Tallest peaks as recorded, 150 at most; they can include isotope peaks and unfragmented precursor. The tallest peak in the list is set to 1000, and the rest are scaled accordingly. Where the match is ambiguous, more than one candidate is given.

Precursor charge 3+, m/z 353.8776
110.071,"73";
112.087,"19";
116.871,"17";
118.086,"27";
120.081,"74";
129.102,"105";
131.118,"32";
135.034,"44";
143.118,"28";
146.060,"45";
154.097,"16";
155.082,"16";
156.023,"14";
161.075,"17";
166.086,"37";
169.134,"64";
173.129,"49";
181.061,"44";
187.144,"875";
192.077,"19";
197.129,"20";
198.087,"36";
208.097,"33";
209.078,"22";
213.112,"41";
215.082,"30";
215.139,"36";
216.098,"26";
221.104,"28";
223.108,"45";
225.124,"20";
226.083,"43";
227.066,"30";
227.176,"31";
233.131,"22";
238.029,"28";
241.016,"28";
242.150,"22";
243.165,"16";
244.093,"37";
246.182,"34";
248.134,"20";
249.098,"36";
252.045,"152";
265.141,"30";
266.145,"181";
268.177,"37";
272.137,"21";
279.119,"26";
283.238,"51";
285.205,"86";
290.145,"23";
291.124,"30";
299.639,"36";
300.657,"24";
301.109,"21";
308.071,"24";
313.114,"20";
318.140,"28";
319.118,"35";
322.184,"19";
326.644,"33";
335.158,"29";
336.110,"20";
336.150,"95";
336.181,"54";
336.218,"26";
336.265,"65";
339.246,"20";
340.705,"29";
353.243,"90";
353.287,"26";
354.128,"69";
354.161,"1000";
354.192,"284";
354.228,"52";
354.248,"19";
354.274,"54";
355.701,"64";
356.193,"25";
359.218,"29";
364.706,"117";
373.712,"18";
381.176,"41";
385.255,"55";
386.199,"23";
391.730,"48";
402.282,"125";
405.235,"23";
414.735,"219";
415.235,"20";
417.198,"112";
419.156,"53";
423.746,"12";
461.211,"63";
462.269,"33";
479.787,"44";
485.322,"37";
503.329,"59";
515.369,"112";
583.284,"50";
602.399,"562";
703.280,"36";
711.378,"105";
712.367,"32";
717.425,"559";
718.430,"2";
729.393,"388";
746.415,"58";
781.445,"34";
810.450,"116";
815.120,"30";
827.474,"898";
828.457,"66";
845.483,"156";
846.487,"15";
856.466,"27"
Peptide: TLQDSIRKV (confidence 0.99)
Modifications: none; Chemical formula: C45H82N14O15; Error: +2.4 ppm; Intensity explained: 43%; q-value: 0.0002; From protein: Thrombospondin-1 (THBS1, P07996); Position in protein: 293-301; Protein's organism: Homo sapiens
Fragment matches:
* 118.086 = y1
* 246.182 = y2
* 402.282 = y3
* 515.369 = y4
* 602.399 = y5
* 717.425 = y6
* 359.218 = y6++
* 845.483 = y7
* 479.787 = y8++
* 215.139 = b2
* 385.255 = y3-NH3
* 827.474 = y7-H2O
* 828.457 = y7-NH3
* 414.735 = y7-NH3++
* 197.129 = b2-H2O
* 187.144 = a2
* 216.098 = int. QD-CO
* 242.150 = int. LQ
* 244.093 = int. QD
* 285.205 = int. RK
* 485.322 = int. SIRK
* 112.087 = immonium R-NH3
* 415.235 = y7-NH3++ isotope
* 718.430 = y6 isotope
* 846.487 = y7 isotope

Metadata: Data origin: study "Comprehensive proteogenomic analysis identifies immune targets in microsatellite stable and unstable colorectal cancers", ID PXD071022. Sample source (organism): Homo sapiens. Conditions of this sample: material: primary tumor tissue (colon); clinical group: colorectal adenocarcinoma; extract: HLA class I peptides (W6/32 immunoprecipitation). Take into account that no protease digestion was applied to these peptides. Instrument for these spectra: Orbitrap Ascend.